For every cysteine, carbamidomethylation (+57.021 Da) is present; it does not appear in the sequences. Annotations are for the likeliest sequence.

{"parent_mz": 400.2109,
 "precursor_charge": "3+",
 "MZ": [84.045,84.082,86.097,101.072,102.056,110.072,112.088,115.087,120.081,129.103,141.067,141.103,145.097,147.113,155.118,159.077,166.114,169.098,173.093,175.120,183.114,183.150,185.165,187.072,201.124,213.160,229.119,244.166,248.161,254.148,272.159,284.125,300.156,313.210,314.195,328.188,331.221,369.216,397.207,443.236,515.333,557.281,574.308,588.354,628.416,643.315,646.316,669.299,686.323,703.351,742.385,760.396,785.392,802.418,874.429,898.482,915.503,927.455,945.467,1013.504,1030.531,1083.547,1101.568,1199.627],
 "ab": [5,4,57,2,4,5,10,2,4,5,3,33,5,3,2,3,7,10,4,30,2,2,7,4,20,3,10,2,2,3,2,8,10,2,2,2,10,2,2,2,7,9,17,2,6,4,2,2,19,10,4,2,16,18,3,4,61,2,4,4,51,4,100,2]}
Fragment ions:
175.120  y1
331.221  y2
166.114  y2^2+
574.308  y4
703.351  y5
802.418  y6
915.503  y7
1030.531  y8
1101.568  y9
169.098  b2
284.125  b3
397.207  b4
313.210  y2-H2O
314.195  y2-NH3
443.236  y3-NH3
557.281  y4-NH3
686.323  y5-NH3
785.392  y6-NH3
898.482  y7-NH3
1013.504  y8-NH3
1083.547  y9-H2O
141.103  a2
369.216  a4
159.077  internal AD-CO
185.165  internal IV-CO
187.072  internal AD
201.124  internal DI-CO
213.160  internal IV
229.119  internal DI
300.156  internal ADI
328.188  internal DIV
84.045  immonium E-H2O
86.097  immonium L/I
102.056  immonium E
112.088  immonium R-NH3
Top hit: PADIVENERR
Match confidence: 0.99
Elemental formula: C49H83N17O18
Calculated mass: 1197.6102 Da
Mass error: +0.6 ppm
Matched intensity: 86%
Backbone bonds with an ion: 8 of 9
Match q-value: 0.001
Observed mass: 1197.611 Da
Peptide ends: one end was not made by the enzyme

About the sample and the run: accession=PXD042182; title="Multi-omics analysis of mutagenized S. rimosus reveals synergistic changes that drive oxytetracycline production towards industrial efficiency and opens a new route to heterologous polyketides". In terms of species, the sample is from Streptomyces rimosus subsp. rimosus. Proteolytic enzyme: trypsin. Measured on Q Exactive HF. The peak lists were processed by MaxQuant, which moves fragments of known charge to their 1+ m/z.